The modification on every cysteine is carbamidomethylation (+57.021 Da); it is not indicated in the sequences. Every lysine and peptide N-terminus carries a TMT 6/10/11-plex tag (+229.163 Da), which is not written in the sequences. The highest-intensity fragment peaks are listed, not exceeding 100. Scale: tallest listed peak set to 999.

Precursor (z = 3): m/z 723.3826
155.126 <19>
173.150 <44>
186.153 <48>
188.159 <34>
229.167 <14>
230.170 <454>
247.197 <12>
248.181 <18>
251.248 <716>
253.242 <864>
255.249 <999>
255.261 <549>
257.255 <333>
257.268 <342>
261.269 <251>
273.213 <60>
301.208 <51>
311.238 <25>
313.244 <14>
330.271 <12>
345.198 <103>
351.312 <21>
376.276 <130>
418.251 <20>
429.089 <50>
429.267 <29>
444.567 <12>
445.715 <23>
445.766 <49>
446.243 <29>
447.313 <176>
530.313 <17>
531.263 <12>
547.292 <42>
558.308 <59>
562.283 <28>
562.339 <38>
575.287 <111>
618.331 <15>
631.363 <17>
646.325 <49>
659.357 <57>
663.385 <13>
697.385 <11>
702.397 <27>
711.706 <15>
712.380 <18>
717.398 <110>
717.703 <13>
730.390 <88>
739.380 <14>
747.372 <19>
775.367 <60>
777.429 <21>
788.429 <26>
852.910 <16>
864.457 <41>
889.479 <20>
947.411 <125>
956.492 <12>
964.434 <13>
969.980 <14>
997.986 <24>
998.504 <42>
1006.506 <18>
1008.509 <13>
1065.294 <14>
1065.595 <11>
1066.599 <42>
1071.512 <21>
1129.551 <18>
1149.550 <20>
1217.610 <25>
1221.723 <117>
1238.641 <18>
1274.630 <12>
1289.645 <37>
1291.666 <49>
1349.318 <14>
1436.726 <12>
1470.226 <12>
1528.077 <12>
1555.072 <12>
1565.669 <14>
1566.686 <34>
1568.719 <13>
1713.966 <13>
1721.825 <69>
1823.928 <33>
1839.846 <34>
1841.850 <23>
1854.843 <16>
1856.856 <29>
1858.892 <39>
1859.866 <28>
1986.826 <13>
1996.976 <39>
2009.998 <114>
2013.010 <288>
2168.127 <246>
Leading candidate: DTEAEGDKSNTDAK
Match confidence: 0.99
Close rivals: none found
Theoretical neutral mass: 2167.1213 Da
Precursor error: +2.1 ppm
Share of listed intensity explained: 24%
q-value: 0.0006
Source protein: Uncharacterized protein (A0A3Q2GJ83)
Position in protein: 58-71
Organism: Cyprinodon variegatus
Neutral mass: 2167.126 Da
Fragment ions: [(230.17, "cleaved tag"), (2168.13, "precursor"), (447.31, "y2"), (376.28, "y1"), (947.41, "b7"), (1221.72, "y7"), (575.29, "b3"), (345.20, "b1"), (1721.83, "b12"), (775.37, "b5"), (646.33, "b4"), (547.29, "a3"), (864.46, "y6"), (562.34, "y3"), (1823.93, "y13"), (446.24, "b2"), (788.43, "y11-H2O++"), (777.43, "y5"), (418.25, "a2"), (747.37, "a5"), (852.91, "b12-NH3++"), (618.33, "a4"), (717.70, "precursor-NH3+++"), (663.39, "y4"), (697.39, "y9++")]

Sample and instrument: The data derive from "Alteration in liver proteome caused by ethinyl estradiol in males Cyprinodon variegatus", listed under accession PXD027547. Taxonomy: Cyprinodon variegatus. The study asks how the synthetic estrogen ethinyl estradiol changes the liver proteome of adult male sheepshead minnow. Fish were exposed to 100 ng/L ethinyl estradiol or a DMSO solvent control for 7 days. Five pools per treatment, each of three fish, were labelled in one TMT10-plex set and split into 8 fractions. Experimental condition: run type: fraction series; material: liver; sex: male; TMT mix: 5 ethinyl estradiol 100 ng/L pools and 5 solvent control (DMSO) pools; time: 7 days exposure. Digestion: trypsin. Acquisition was done on LTQ Orbitrap Elite.